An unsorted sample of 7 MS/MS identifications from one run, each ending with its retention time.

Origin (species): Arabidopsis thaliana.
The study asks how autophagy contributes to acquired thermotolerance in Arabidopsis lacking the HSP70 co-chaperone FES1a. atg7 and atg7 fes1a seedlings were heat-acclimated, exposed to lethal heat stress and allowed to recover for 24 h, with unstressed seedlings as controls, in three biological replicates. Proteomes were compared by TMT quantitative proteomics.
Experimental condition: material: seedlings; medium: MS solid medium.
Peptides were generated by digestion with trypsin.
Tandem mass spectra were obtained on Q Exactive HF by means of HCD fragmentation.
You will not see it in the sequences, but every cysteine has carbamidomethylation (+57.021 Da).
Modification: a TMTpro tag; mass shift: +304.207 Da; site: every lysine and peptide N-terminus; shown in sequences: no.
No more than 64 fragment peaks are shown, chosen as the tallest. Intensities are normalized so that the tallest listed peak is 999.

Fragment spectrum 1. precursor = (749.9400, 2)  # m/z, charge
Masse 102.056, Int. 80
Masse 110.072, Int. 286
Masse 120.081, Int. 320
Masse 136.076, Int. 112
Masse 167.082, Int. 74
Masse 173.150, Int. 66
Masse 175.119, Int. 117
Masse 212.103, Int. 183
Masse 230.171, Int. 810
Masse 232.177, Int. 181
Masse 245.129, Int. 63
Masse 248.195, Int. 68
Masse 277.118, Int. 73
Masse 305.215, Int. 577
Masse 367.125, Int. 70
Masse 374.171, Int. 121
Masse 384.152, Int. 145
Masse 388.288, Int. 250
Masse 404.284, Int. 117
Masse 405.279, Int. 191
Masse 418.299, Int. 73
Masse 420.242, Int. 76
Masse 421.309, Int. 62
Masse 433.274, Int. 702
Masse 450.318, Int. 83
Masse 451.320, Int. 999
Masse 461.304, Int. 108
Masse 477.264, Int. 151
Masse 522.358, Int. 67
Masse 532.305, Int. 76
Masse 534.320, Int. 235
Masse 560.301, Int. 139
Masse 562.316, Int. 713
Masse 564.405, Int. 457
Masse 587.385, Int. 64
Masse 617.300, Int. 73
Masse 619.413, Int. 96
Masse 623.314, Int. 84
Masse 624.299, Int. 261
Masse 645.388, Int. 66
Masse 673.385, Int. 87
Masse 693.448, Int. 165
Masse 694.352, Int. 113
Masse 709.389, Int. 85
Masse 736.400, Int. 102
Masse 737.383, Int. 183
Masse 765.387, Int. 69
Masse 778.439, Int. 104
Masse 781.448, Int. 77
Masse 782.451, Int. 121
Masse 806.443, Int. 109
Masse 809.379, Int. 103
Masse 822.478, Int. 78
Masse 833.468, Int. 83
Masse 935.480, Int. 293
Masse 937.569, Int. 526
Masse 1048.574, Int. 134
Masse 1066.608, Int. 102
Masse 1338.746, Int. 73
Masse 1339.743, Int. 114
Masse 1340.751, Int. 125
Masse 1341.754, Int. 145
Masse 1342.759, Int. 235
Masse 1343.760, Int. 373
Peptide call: QEPFELK
Estimated probability: 98%
Fragment ions: imm. E (102.056), imm. F (120.081), internal PF (245.129), internal FE (277.118), tag ion (305.215), internal EPF (374.171), a1 (405.279), b1 (433.274), y1 (451.320), a2 (534.320), b2 (562.316), y2 (564.405), y3 (693.448), a4 (778.439), b4 (806.443), b5 (935.480), y5 (937.569), b6 (1048.574), y6 (1066.608)
Elution time: 60.6 minutes

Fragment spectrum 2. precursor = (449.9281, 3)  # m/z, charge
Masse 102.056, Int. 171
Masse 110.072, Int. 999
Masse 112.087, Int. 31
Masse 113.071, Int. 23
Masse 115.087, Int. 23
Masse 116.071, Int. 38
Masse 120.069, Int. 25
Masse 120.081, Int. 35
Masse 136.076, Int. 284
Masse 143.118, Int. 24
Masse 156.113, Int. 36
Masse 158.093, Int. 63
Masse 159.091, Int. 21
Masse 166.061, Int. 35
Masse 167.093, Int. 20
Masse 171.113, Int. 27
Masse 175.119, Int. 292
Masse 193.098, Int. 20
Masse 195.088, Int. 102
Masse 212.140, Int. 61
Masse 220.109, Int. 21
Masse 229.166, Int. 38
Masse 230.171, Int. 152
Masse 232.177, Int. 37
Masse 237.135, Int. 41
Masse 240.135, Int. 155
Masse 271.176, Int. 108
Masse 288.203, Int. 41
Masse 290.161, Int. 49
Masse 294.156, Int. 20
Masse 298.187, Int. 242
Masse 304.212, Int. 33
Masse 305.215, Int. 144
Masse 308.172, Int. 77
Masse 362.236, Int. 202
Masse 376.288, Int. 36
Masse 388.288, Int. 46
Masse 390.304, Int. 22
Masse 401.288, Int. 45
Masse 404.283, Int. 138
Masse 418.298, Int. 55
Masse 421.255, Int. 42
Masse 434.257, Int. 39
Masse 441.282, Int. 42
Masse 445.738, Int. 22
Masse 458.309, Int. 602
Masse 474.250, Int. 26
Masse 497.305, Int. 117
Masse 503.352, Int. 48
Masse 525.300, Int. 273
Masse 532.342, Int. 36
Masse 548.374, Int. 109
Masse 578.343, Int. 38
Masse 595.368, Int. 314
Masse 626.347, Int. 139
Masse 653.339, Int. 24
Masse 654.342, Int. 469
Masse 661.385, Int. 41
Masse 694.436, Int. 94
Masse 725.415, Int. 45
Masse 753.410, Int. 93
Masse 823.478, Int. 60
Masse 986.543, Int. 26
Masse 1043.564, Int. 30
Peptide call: GYEVHGLIR
Estimated probability: 99%
Fragment ions: imm. E (102.056), imm. H (110.072), imm. R-NH3 (112.087), imm. Y (136.076), internal GL-CO (143.118), y1-NH3 (158.093), internal HG-CO (167.093), internal GL (171.113), y1 (175.119), internal HG (195.088), internal VH (237.135), y2-NH3 (271.176), y2 (288.203), internal VHG (294.156), y5(2+) (298.187), tag ion (305.215), internal HGL (308.172), b1 (362.236), y3 (401.288), internal HGLI (421.255), y4-NH3 (441.282), b5(2+) (445.738), y4 (458.309), b6(2+) (474.250), a2 (497.305), b2 (525.300), y5-NH3 (578.343), y5 (595.368), a3 (626.347), b3 (654.342), y6 (694.436), a4 (725.415), b4 (753.410), y7 (823.478), y8 (986.543)
Elution time: 42.1 minutes

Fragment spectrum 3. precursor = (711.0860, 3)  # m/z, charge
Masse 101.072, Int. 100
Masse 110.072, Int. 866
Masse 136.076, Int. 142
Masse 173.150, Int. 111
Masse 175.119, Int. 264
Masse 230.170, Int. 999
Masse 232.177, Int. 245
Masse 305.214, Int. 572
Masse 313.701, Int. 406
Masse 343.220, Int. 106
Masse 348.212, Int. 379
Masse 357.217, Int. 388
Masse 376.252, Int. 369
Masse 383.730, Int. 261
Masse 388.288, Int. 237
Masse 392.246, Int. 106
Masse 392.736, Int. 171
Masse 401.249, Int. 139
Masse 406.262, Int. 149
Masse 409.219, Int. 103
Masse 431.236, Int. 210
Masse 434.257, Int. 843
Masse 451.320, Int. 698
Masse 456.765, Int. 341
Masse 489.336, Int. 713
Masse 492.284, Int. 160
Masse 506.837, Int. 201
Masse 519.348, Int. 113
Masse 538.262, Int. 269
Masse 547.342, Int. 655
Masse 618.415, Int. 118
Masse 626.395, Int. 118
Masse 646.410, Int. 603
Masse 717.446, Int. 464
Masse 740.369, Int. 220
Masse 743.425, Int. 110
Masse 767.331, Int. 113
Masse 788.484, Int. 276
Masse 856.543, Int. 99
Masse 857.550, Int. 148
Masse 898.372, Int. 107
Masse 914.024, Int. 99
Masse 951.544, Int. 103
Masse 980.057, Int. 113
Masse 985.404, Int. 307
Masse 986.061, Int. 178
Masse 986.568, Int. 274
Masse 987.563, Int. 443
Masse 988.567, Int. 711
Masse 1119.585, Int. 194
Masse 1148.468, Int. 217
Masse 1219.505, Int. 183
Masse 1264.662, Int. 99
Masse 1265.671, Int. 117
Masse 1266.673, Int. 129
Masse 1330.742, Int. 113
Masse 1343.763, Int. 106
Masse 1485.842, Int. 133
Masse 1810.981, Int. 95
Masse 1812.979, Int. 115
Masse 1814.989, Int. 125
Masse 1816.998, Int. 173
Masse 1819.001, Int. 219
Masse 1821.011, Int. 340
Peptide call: ELVAASEDEKK
Estimated probability: 99%
Fragment ions: tag ion (305.214), a1 (406.262), b1 (434.257), y1 (451.320), y3(2+) (506.837), a2 (519.348), b2 (547.342), a3 (618.415), b3 (646.410), b4 (717.446), y8(2+) (743.425), b5 (788.484), b8 (1119.585), y6 (1343.763), y8 (1485.842)
Elution time: 46.1 minutes

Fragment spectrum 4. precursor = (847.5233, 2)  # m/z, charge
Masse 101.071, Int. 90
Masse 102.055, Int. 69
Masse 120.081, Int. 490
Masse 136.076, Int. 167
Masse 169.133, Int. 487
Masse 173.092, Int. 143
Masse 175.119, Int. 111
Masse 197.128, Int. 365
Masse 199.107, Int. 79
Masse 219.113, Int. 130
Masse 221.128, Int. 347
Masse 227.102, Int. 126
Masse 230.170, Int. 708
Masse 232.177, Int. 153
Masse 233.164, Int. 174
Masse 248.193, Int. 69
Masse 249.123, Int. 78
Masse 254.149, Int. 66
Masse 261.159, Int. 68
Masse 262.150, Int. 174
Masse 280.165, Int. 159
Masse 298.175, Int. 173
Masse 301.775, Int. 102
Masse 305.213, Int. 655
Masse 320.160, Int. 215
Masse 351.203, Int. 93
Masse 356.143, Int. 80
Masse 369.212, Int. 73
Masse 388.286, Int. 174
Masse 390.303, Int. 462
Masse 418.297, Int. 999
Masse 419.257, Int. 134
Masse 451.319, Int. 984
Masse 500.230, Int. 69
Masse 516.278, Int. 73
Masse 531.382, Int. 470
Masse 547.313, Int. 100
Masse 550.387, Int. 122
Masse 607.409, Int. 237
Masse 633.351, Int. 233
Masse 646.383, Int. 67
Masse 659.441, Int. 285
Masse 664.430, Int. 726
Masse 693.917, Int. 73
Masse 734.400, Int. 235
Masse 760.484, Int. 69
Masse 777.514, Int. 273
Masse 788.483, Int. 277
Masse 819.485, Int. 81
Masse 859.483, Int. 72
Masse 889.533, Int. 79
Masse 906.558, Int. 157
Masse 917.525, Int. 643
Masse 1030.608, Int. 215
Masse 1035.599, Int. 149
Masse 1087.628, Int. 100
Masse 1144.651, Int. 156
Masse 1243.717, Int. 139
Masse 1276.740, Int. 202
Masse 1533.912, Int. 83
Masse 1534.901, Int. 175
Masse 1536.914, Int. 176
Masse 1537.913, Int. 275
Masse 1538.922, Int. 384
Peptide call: ILQEEIGGVK
Estimated probability: 99%
Fragment ions: imm. Q (101.071), imm. E (102.055), tag ion (305.213), a1 (390.303), b1 (418.297), y1 (451.319), internal LQEE (500.230), b2 (531.382), y2 (550.387), y3 (607.409), b3 (659.441), y4 (664.430), y5-NH3 (760.484), y5 (777.514), b4 (788.483), y6-NH3 (889.533), y6 (906.558), b5 (917.525), b6 (1030.608), y7 (1035.599), b7 (1087.628), b8 (1144.651), b9 (1243.717), y9 (1276.740)
Elution time: 71.0 minutes

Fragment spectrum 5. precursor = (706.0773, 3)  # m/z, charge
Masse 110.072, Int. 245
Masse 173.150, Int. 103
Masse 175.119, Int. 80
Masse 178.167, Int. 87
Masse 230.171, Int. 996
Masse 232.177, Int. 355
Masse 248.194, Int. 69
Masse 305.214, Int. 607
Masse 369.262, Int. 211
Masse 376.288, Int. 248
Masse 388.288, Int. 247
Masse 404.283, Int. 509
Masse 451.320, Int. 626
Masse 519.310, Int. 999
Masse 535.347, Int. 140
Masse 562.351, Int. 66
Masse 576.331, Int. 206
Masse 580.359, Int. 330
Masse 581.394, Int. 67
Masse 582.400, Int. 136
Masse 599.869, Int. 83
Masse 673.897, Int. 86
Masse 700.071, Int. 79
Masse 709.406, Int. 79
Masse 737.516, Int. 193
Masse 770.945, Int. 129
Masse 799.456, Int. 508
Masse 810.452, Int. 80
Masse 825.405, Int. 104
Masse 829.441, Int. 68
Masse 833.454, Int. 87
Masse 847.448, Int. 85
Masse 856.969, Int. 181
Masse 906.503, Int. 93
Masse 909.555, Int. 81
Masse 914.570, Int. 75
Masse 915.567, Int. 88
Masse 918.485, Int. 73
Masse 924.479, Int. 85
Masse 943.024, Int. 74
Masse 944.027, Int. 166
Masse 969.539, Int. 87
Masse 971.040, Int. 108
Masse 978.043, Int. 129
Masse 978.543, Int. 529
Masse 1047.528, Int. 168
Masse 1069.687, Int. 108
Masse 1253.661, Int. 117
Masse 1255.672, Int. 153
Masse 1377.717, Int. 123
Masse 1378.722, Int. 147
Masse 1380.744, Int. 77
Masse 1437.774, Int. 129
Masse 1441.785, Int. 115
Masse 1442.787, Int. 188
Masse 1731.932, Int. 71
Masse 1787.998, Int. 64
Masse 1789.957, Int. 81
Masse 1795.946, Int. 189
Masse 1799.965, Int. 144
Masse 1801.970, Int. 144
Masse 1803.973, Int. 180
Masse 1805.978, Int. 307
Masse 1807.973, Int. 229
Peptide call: VDGPSSAEGKEK
Estimated probability: 99%
Fragment ions: tag ion (305.214), a1 (376.288), b1 (404.283), y1 (451.320), b2 (519.310), y4(2+) (535.347), y2-H2O (562.351), b3 (576.331), y2 (580.359), y5(2+) (599.869), parent-H2O(3+) (700.071), y9(2+) (770.945), y10(2+) (799.456), b6-H2O (829.441), b11(2+) (833.454), b6 (847.448), y11(2+) (856.969), b7 (918.485), b8 (1047.528), y4 (1069.687)
Elution time: 31.9 minutes

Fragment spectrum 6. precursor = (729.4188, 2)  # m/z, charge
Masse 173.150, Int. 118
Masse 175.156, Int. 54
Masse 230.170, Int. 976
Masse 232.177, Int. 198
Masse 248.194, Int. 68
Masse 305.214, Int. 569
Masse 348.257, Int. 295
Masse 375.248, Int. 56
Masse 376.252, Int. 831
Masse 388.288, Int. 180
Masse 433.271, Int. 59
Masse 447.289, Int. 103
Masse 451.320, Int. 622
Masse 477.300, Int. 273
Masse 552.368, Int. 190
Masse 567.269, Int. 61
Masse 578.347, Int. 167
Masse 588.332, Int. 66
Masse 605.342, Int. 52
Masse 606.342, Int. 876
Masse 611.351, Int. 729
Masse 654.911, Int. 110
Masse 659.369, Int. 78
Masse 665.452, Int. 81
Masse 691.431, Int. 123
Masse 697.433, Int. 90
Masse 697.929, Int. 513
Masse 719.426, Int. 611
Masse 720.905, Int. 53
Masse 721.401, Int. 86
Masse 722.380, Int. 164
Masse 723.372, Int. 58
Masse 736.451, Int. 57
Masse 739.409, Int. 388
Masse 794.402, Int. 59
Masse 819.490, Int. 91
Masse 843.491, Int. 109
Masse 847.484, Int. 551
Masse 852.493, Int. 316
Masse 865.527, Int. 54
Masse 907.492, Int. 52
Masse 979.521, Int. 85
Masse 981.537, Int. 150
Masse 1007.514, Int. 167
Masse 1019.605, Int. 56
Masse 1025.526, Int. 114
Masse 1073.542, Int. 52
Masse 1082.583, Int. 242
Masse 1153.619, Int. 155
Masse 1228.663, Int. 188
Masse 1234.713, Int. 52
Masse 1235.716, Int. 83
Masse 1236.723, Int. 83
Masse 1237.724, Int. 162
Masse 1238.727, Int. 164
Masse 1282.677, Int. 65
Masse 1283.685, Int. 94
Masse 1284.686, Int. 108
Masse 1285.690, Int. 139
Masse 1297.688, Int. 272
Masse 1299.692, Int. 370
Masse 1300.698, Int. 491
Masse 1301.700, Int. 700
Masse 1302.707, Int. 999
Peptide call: ATELQCK
Estimated probability: 99%
Fragment ions: tag ion (305.214), a1 (348.257), b1 (376.252), y1 (451.320), b2 (477.300), a3 (578.347), b3-H2O (588.332), b3 (606.342), y2 (611.351), a4 (691.431), b4 (719.426), parent-NH3(2+) (720.905), y3-H2O (721.401), y3-NH3 (722.380), y3 (739.409), a5 (819.490), b5 (847.484), y4 (852.493), a6 (979.521), y5 (981.537), b6 (1007.514), y6 (1082.583)
Elution time: 36.1 minutes

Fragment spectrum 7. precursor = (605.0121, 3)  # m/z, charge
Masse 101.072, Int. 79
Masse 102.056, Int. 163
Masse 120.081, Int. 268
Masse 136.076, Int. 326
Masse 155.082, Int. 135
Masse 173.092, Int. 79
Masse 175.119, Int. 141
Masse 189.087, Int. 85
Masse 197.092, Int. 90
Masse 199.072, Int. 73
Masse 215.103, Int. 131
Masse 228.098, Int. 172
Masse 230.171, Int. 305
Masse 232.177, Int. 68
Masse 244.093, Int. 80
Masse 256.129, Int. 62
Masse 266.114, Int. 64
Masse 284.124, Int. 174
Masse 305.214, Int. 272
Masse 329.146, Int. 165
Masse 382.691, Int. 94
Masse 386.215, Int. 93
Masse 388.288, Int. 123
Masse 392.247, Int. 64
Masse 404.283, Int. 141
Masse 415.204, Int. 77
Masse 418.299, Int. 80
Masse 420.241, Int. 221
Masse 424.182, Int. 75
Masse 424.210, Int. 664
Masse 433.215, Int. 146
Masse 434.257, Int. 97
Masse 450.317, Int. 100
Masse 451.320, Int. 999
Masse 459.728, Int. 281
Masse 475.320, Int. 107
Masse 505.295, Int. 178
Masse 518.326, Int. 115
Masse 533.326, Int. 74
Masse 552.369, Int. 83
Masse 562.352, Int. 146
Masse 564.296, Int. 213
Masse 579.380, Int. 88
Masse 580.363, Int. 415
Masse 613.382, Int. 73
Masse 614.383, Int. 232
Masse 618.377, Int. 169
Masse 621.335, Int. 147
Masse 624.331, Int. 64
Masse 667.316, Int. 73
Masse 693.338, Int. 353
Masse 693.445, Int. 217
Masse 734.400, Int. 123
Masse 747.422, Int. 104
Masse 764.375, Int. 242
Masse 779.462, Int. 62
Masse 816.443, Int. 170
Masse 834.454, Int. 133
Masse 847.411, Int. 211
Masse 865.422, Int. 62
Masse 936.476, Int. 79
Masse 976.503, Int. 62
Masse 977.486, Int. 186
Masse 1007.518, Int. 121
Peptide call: SGDEATAALLEK
Estimated probability: 99%
Fragment ions: imm. E (102.056), tag ion (305.214), b1 (392.247), y1 (451.320), y2-H2O (562.352), b3 (564.296), y2 (580.363), b4 (693.338), y3 (693.445), b5 (764.375), b6-H2O (847.411), b6 (865.422)
Elution time: 60.7 minutes